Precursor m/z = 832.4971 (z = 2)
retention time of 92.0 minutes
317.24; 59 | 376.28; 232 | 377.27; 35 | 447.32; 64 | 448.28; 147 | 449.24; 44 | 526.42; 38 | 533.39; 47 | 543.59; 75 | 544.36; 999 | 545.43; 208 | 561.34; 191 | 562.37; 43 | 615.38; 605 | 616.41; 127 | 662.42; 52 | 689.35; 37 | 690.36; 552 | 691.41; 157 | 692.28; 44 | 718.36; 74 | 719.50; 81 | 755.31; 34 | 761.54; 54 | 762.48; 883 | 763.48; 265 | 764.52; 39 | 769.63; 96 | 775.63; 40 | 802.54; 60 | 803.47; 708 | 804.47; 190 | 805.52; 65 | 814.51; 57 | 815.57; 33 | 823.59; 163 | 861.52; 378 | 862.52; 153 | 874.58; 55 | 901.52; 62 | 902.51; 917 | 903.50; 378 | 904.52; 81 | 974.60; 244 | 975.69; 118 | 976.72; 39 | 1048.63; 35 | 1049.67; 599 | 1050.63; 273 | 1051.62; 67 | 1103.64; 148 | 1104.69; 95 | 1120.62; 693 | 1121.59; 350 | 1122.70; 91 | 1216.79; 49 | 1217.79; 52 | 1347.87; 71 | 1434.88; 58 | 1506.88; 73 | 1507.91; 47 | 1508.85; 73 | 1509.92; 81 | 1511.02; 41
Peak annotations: 376.28: y1 +K(tmt); 447.32: y2 +A; 544.36: y3 +P; 615.38: y4 +A; 762.48: y5 +F; 861.52: y6 +V; 974.60: y7 +L; 1103.64: y8 +E; 1216.79: y9 +L; 1347.87: y10 +M; 317.24: b1 +(tmt)-S; 448.28: b2 +M; 561.34: b3 +L; 690.36: b4 +E; 803.47: b5 +L; 902.51: b6 +V; 1049.67: b7 +F; 1120.62: b8 +A; 1217.79: b9 +P; 526.42: y3-H2O; 533.39: a3; 662.42: a4; 874.58: a6; 823.59: parent-H2O^2; 377.27: y1 13C; 449.24: b2 13C; 545.43: y3 13C; 562.37: b3 13C; 616.41: y4 13C; 691.41: b4 13C; 763.48: y5 13C; 804.47: b5 13C; 862.52: y6 13C; 903.50: b6 13C; 975.69: y7 13C; 1050.63: b7 13C; 1104.69: y8 13C; 1121.59: b8 13C
Match: (tmt)-SMLELVFAPAK(tmt) - 99%
Elemental formula: C72[13C]8H132N14[15N]2O19S
Monoisotopic mass: 1662.9784 Da
Error: +0.7 ppm
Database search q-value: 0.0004
Neutral mass: 1662.980 Da
Stretches of unproven order: none

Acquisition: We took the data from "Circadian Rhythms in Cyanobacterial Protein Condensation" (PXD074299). The sample comes from Synechococcus elongatus PCC 7942 = FACHB-805. Digest: trypsin. Which instrument and fragmentation? Orbitrap Fusion Lumos and CID. Low-resolution MS/MS; allow 0.5 m/z on fragment masses.